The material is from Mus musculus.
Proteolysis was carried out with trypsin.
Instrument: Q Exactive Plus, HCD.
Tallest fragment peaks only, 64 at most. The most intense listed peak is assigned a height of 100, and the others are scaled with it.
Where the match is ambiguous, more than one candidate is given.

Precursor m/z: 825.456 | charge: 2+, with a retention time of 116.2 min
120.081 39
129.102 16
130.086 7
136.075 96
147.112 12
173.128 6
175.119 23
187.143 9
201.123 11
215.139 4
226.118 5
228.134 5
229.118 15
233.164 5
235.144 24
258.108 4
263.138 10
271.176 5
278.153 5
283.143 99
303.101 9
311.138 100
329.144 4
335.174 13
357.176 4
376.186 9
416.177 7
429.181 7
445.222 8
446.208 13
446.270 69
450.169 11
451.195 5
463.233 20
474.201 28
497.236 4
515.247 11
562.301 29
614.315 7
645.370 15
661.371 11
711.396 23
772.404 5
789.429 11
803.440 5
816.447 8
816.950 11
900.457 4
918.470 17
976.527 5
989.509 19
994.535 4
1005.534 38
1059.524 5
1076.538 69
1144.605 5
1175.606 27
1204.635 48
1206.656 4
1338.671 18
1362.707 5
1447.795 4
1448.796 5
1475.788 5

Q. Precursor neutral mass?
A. That works out to 1648.897 Da: (m/z − 1.00728) × 2.

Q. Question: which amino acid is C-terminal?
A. The residue is arginine (R).

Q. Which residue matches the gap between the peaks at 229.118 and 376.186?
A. Gap of 147.068 observed, consistent with residue mass 147.068 for phenylalanine (F).

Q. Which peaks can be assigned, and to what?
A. 175.119 -> y_1; 446.270 -> y_4; 1005.534 -> y_9; 711.396 -> y_12^2; 229.118 -> b_2; 376.186 -> b_3; 645.370 -> b_5; 976.527 -> b_8; 1204.635 -> b_10; 1362.707 -> b_12; 1475.788 -> b_13; 271.176 -> y_2-NH3; 803.440 -> y_7-H2O; 1144.605 -> y_10-NH3; 201.123 -> a_2; 1447.795 -> a_13; 816.447 -> precursor-H2O^2; 120.081 -> imm(F); 816.950 -> precursor-H2O^2 isotope; 1448.796 -> a_13 isotope

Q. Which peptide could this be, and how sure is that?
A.
  VEFLRPSFIDGTIR (prob. 0.99)

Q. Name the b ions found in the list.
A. b2, b3, b5, b8, b10, b12 and b13.

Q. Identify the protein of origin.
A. Nectin-1 (Nectin1, Q9JKF6), residues 97 to 110.